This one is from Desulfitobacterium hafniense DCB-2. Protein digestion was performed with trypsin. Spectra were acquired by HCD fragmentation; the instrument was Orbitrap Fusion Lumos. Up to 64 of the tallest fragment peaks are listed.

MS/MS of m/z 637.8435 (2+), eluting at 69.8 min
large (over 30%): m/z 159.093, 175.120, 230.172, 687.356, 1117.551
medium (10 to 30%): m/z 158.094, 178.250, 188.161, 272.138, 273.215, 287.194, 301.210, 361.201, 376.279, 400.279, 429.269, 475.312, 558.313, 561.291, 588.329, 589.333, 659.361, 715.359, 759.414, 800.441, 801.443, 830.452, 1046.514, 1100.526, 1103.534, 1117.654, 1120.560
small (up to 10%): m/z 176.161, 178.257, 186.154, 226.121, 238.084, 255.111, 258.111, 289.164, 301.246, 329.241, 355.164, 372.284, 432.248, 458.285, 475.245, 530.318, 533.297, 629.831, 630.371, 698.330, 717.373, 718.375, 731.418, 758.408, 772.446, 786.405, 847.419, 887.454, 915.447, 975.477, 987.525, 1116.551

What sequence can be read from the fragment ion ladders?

Charge 2+ and m/z 637.8435 put the neutral mass of the precursor at 1273.672 Da.

y series, reading in from the C-terminus, initial value water plus a proton (19.018):
y1 175.120: +156.102 = R
y2 289.164: +114.044 = N
y3 475.245: +186.081 = W
y4 588.329: +113.084 = L/I
y5 717.373: +129.044 = E
Subtract the last y ion from the whole peptide (MH+): 557.31 = an unassigned stretch

With a proton (1.007) as the starting point, the b ladder from the N-terminus reads:
b1 301.210: +300.203 = A with the terminal +229.16
b2 429.269: +128.059 = Q
b3 558.313: +129.044 = E
b4 687.356: +129.043 = E
b5 800.441: +113.085 = L/I
Final b -> MH+ less water: 456.23 = an unassigned stretch

Record: peptide [TMT6plex]-AQEELWNR, matched; mass 1273.662 Da, calculated. The masses do not tell L from I, so that choice is not read from the ladders.

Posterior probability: 99%
Fragment matches: y1-NH3+ (158.094) | immonium W (159.093) | y1+ (175.120) | tag ion (230.172) | y2-NH3+ (272.138) | a1+ (273.215) | y2+ (289.164) | b1+ (301.210) | b2+ (429.269) | y3+ (475.245) | a3+ (530.318) | b3+ (558.313) | y4+ (588.329) | a4+ (659.361) | b4+ (687.356) | y5+ (717.373) | a5+ (772.446) | b5+ (800.441)